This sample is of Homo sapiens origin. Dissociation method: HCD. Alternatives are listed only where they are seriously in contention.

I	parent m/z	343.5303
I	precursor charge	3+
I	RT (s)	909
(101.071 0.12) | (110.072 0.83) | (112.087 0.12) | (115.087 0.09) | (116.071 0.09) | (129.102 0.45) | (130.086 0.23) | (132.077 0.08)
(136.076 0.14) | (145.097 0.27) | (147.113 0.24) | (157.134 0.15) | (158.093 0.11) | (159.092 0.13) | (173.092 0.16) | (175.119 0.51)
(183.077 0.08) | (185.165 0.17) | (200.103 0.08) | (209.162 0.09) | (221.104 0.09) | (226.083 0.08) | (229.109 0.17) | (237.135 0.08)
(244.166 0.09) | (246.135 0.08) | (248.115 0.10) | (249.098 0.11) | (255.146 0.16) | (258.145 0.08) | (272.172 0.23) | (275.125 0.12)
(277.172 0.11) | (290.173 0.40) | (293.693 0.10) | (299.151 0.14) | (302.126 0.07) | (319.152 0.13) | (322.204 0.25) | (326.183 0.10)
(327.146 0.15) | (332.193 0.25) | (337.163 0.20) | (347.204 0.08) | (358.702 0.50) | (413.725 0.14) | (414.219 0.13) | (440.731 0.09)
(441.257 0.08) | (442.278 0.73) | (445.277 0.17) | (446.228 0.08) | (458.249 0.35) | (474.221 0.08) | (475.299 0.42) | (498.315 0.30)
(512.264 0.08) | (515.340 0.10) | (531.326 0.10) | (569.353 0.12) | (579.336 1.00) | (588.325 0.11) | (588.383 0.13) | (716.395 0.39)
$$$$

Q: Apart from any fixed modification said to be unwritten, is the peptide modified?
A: No modifications to list.

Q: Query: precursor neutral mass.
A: 1027.569 Da, i.e. (m/z − 1.00728) × 3.

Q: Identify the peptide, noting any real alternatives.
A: IAQHHVAPR
Match confidence: 99%
Alternative assignments: none found

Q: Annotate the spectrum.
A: 175.119 y1, 272.172 y2, 442.278 y4, 579.336 y5, 290.173 y5^2+, 716.395 y6, 358.702 y6^2+, 458.249 y8^2+, 158.093 y1-17, 255.146 y2-17, 326.183 y3-17, 414.219 y7-17^2+, 157.134 a2, 200.103 int AQ, 237.135 int HV, 275.125 int HH, 337.163 int AQH, 474.221 int AQHH, 101.071 imm. Q, 110.072 imm. H, 112.087 imm. R-17

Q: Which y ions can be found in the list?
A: y1, y2, y4, y5, y6 and y8.

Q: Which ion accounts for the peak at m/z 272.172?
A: For m/z 272.172, the assignment is y2: the last 2 residues (PR), charge 1+.

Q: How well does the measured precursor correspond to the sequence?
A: Calculated m/z: 343.5298; error: +1.5 ppm.

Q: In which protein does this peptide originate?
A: F-box only protein 50 (NCCRP1, Q6ZVX7), residues 209 to 217.